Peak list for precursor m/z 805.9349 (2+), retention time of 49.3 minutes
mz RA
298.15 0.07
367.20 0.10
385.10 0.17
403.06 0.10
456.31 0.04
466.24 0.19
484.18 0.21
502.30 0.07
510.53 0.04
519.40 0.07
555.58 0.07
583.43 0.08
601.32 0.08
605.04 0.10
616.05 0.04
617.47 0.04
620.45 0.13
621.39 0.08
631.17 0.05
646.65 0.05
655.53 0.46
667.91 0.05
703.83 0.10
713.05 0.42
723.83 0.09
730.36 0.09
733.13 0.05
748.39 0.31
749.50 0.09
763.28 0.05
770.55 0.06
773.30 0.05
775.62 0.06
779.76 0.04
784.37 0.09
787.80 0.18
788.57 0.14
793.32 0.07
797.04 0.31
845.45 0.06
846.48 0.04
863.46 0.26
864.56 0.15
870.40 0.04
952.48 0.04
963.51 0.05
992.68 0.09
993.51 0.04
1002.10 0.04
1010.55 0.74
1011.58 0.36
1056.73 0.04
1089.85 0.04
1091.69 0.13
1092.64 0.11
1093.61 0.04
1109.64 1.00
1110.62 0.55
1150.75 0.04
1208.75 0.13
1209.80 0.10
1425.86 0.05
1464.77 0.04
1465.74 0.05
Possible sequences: {"SVDTVVFDKTGTLTK": "very strong, 99%"}
Mods: none; Molecular formula: C71H119N17O25; Precursor error: -0.7 ppm; Explained intensity: 68%; Backbone bonds with an ion: 8 of 14; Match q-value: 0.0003
Assignments: 385.10 = b4-H2O, 403.06 = b4, 484.18 = b5-H2O, 519.40 = y5, 583.43 = b6-H2O, 601.32 = b6, 605.04 = y11(2+), 620.45 = y6, 655.53 = y12(2+), 713.05 = y13(2+), 730.36 = b7-H2O, 748.39 = y7 or b7, 797.04 = precursor-H2O(2+), 863.46 = y8 or b8, 963.51 = a9, 1010.55 = y9, 1011.58 = y9 13C, 1091.69 = y10-H2O, 1109.64 = y10, 1110.62 = y10 13C, 1208.75 = y11, 1209.80 = y11 13C, 1464.77 = b14, 1465.74 = b14 13C

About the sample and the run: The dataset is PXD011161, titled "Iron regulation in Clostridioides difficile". The sample under study is from Clostridioides difficile 050-P50-2011. Experimental condition: material: cells (cytoplasmic proteome); genotype: wild type; treatment: low iron; dose: 0.2 µM iron; time: exponential growth phase; medium: Clostridium difficile minimal medium (CDMM). The proteins underwent trypsin digestion. Mass spectrometer: LTQ Orbitrap Elite. Fragmentation method: CID. Fragment masses are of low resolution, good to about 0.5 m/z.